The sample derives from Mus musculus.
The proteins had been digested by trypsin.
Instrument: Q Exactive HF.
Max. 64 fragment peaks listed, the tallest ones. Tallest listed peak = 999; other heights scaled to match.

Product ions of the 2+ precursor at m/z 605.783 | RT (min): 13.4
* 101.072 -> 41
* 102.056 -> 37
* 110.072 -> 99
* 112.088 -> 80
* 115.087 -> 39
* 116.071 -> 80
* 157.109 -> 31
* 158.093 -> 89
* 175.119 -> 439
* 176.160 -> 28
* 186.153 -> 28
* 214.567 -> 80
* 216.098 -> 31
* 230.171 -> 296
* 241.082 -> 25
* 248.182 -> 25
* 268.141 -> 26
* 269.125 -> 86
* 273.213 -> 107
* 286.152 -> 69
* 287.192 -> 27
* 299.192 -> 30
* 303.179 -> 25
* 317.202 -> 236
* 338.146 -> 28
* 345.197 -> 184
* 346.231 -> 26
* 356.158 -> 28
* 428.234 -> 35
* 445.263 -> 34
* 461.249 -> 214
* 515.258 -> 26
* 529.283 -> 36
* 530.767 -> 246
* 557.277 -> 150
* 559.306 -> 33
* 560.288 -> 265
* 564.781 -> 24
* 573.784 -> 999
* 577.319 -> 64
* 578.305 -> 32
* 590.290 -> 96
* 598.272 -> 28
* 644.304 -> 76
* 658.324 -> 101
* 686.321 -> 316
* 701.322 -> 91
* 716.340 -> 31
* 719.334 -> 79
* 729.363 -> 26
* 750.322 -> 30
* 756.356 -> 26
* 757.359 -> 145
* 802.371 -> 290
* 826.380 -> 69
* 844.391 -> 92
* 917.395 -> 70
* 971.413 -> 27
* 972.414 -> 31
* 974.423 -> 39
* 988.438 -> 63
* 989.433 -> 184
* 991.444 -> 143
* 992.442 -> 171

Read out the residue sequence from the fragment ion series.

The 2+ precursor ion, m/z 605.783, has neutral mass 1209.551 Da.

y ions read from the C-terminal end; the starting point is water plus a proton (19.018):
y1 175.119: +156.101 = R
y2 303.179: +128.060 = Q
y4 461.249: +158.070 = maybe A + S, or G + T; order not shown
y5 590.290: +129.041 = E
y6 719.334: +129.044 = E
From the final y ion to the whole peptide (MH+): 491.22 = maybe D + M(+15.99), or M + M, after taking off the terminal +229.16; order not shown

b ions in order from the N-terminus, measured from a proton (1.007):
b1 345.197: +344.190 = D with the terminal +229.16
b 750.322: +405.125 = residues left unassigned

The complement of y 719.334 lies 147.04 from b 345.197: M(+15.99)

What the steps support is (+229.16)-DM(+15.99)EE[gap 158.070]QR; they leave the rest open.

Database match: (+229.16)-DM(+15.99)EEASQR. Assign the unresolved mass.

The gap of 158.070 is AS, calculated 158.069.
Calculated mass 1209.550 Da; observed 1209.551 Da.

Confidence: 99%
Fragment assignments: 101.072: imm. Q, 102.056: imm. E, 112.088: imm. R-NH3, 157.109: y1-H2O, 158.093: y1-NH3, 175.119: y1, 230.171: intact tag, 286.152: y2-NH3, 303.179: y2, 317.202: a1, 345.197: b1, 428.234: b2-CH4SO, 461.249: y4, 557.277: b3-CH4SO, 573.784: prec-CH4SO(2+), 590.290: y5, 686.321: b4-CH4SO, 701.322: y6-H2O, 719.334: y6, 750.322: b4, 757.359: b5-CH4SO, 802.371: y7-CH4SO, 844.391: b6-CH4SO